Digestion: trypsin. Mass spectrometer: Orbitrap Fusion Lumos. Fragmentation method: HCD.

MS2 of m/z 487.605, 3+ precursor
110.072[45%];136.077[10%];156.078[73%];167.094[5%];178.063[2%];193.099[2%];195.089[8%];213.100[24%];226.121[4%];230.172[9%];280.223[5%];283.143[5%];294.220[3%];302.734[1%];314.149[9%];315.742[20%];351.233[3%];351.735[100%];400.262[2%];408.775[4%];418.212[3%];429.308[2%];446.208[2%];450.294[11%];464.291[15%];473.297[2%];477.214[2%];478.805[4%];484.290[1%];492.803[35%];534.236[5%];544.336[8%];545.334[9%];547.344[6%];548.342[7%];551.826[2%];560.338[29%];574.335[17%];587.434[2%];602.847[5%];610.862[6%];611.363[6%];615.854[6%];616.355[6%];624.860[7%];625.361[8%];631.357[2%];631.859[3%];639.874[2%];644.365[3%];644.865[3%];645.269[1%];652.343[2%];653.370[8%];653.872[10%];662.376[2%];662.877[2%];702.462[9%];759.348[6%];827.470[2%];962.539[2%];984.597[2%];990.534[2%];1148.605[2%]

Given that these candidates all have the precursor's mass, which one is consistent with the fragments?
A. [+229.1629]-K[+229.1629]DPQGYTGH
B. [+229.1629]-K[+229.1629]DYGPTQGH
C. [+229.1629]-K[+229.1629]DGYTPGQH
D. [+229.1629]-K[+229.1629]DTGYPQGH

A - [+229.1629]-K[+229.1629]DPQGYTGH. Count of matched b and y ions: 17 for A, 9 for B, 7 for C and 9 for D.

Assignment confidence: 0.99
Identified fragments:
mz,ion
156.078,y(1)
213.100,y(2)
314.149,y(3)
477.214,y(4)
534.236,y(5)
759.348,y(7)
587.434,b(1)
294.220,b(1)(2+)
702.462,b(2)
351.735,b(2)(2+)
400.262,b(3)(2+)
464.291,b(4)(2+)
984.597,b(5)
492.803,b(5)(2+)
574.335,b(6)(2+)
624.860,b(7)(2+)
653.370,b(8)(2+)
195.089,y(2)-H2O
645.269,y(6)-NH3
484.290,b(5)-NH3(2+)
615.854,b(7)-H2O(2+)
644.365,b(8)-H2O(2+)
226.121,PQ internal
283.143,PQG internal
446.208,PQGY internal
110.072,imm H
136.077,imm Y
230.172,tag ion
616.355,b(7)-H2O(2+) isotope
625.361,b(7)(2+) isotope
644.865,b(8)-H2O(2+) isotope
653.872,b(8)(2+) isotope